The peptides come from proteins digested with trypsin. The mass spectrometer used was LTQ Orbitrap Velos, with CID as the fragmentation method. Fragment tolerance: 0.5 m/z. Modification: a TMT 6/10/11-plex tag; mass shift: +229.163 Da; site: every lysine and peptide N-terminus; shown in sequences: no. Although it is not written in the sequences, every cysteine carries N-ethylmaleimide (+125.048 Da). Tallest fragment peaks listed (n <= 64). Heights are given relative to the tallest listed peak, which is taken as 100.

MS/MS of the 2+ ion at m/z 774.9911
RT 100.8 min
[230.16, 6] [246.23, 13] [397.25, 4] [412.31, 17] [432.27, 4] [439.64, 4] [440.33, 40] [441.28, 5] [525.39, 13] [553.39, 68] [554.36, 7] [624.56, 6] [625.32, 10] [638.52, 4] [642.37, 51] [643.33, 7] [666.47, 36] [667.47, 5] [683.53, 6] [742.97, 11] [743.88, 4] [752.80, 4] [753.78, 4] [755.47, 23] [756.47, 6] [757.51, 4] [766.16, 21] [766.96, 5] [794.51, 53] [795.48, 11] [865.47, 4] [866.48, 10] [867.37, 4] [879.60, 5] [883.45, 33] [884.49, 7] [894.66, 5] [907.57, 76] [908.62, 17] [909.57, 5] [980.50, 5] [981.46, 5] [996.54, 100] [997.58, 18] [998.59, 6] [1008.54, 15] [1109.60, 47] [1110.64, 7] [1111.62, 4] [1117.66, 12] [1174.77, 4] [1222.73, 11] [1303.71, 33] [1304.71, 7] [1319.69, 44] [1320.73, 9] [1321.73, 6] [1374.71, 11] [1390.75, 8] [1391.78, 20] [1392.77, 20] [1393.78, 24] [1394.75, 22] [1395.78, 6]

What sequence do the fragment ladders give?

Precursor record: m/z 774.9911 | charge 2+ | neutral mass 1547.968 Da.

Reading the y ions from the C-terminus, with water plus a proton (19.018) as the start:
y2 246.23: +227.21 = possibly A + R, or L/I + N, or Q + V (order not shown)
y ion 432.27: +186.04 = possibly W, or A + D, or E + G, or S + V (order not shown)
y ion 642.37: +210.10 = possibly L/I + P (order not shown)
y ion 755.47: +113.10 = L/I
y ion 883.45: +127.98 = Q
y ion 996.54: +113.09 = L/I
y ion 1109.60: +113.06 = L/I
y ion 1222.73: +113.13 = L/I
Remaining mass between the last y ion and MH+: 326.24 = P with the terminal +229.16

Starting from a proton (1.007), the b series reads from the N-terminus:
b2 440.33: +439.32 = possibly L/I + P, after taking off the terminal +229.16 (order not shown)
b3 553.39: +113.06 = L/I
b4 666.47: +113.08 = L/I
b5 794.51: +128.04 = Q
b6 907.57: +113.06 = L/I
b8 1117.66: +210.09 = possibly L/I + P (order not shown)
b9 1174.77: +57.11 = G
b10 1303.71: +128.94 = E
b11 1374.71: +71.00 = A
Taking water and the last b ion from MH+ leaves 156.25 = R

These steps get as far as PLLLQL<210.09>GEAR, leaving the gaps open. I and L are not distinguished.

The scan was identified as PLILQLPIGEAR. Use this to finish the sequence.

210.09: PI, 210.137 by calculation
Total: 1547.960 Da calculated, 1547.968 Da from the precursor.

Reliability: secure, 99%
Fragment matches:
246.23  y2+ +AR
432.27  y4+ +GE
642.37  y6+ +PI
755.47  y7+ +L
883.45  y8+ +Q
996.54  y9+ +L
1109.60  y10+ +I
1222.73  y11+ +L
440.33  b2+ +PL
553.39  b3+ +I
666.47  b4+ +L
794.51  b5+ +Q
907.57  b6+ +L
1117.66  b8+ +PI
1174.77  b9+ +G
1303.71  b10+ +E
1374.71  b11+ +A
625.32  y6-NH3+
865.47  y8-H2O+
866.48  y8-NH3+
412.31  a2+
525.39  a3+
638.52  a4+
879.60  a6+
766.16  precursor-H2O++
441.28  b2+ isotope
554.36  b3+ isotope
643.33  y6+ isotope
667.47  b4+ isotope
756.47  y7+ isotope
795.48  b5+ isotope
867.37  y8-NH3+ isotope
884.49  y8+ isotope
908.62  b6+ isotope
997.58  y9+ isotope
1110.64  y10+ isotope
1304.71  b10+ isotope